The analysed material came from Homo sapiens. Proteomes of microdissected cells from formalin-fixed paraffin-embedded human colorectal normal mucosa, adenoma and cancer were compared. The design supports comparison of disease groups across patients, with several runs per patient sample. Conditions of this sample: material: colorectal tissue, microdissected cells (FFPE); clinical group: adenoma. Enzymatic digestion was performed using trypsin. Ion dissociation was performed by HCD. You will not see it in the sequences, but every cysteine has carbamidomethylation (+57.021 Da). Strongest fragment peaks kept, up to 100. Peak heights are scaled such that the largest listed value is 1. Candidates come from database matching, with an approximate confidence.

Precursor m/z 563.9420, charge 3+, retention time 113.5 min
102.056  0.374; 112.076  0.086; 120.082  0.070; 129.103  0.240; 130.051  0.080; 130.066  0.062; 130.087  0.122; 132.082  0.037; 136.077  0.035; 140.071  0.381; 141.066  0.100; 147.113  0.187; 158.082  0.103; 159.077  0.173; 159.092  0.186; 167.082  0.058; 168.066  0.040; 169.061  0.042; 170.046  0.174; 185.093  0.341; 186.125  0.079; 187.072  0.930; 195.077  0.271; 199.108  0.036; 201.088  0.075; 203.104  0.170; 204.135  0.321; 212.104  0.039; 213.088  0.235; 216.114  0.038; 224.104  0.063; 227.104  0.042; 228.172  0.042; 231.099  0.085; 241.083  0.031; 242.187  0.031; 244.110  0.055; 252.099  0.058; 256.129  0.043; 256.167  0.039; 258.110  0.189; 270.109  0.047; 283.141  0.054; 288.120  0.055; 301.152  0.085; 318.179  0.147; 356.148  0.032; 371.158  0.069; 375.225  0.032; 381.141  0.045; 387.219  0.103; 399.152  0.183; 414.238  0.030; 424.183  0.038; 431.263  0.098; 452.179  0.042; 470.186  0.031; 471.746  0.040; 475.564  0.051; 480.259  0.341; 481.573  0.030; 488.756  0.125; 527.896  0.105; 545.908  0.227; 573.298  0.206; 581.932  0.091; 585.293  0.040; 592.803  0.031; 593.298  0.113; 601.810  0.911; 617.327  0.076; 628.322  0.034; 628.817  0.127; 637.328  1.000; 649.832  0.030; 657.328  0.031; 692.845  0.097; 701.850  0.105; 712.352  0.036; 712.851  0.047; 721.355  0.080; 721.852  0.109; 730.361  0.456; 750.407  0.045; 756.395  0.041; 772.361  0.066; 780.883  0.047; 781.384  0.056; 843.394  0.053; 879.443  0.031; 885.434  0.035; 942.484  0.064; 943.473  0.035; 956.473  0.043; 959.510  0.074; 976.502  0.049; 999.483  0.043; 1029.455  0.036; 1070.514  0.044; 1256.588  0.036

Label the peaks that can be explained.
102.06 a1; 129.10 y1-H2O; 130.09 y1-NH3; 141.07 internal TG-H2O; 147.11 y1; 159.08 internal TG; 159.09 Imm-W; 169.06 internal GE-H2O; 186.13 y2-H2O; 187.07 internal GE; 201.09 internal EA; 203.10 a2; 204.14 y2; 213.09 b2-H2O; 216.11 internal GW-CO; 231.10 b2; 244.11 internal GW; 258.11 internal GEA; 270.11 b3-H2O; 288.12 b3; 301.15 y3-NH3; 318.18 y3; 387.22 y7^2; 399.15 b4-H2O; 414.24 y4-NH3; 431.26 y4; 470.19 b5-H2O; 471.75 y8-NH3^2; 480.26 y8^2; 573.30 y9^2; 592.80 y10-H2O^2; 593.30 y10-NH3^2; 601.81 y10^2; 617.33 y6; 628.32 y11-H2O^2; 628.82 y11-NH3^2; 637.33 y11^2; 692.85 y12-H2O^2; 701.85 y12^2; 721.36 y13-H2O^2; 721.85 y13-NH3^2; 730.36 y13^2; 772.36 b14^2; 780.88 y14^2; 781.38 y14^2 13C; 942.48 y8-NH3; 959.51 y8

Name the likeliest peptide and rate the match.
ETGEAGWWRGELNGK
Confidence: 0.99

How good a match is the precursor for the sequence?
A theoretical m/z of 563.9375 puts the error at +8.0 ppm.

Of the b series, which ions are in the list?
b2, b3 and b14.